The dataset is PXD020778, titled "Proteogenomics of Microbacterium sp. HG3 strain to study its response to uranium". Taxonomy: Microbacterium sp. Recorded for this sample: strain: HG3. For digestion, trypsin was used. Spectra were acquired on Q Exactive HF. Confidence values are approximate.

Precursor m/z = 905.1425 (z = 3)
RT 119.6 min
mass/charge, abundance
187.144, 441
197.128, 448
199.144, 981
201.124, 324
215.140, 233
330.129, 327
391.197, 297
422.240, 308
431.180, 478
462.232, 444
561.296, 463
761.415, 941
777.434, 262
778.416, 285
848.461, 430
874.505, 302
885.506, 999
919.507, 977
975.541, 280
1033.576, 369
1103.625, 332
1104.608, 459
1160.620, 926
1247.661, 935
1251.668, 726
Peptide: DDVTPVLTGVQLEVSGQTLSLVATDR
Reliability: 90%
PTMs: none
Chemical formula: C116H197N31O43
Calculated monoisotopic mass: 2712.4182 Da
Error: -4.6 ppm
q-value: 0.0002
Precursor neutral mass: 2712.406 Da
Stretches of unproven order: D1-V3, P5-V14, S20-L21, T24-R26
Labelled peaks:
mz,ion
187.144,int(LT-CO)
197.128,int(PV)
201.124,int(VT)
215.140,int(LT)
330.129,b3
391.197,y3
431.180,b4
462.232,y4
561.296,y5
761.415,y7
874.505,y8
975.541,y9
1103.625,y10
1160.620,y11
1247.661,y12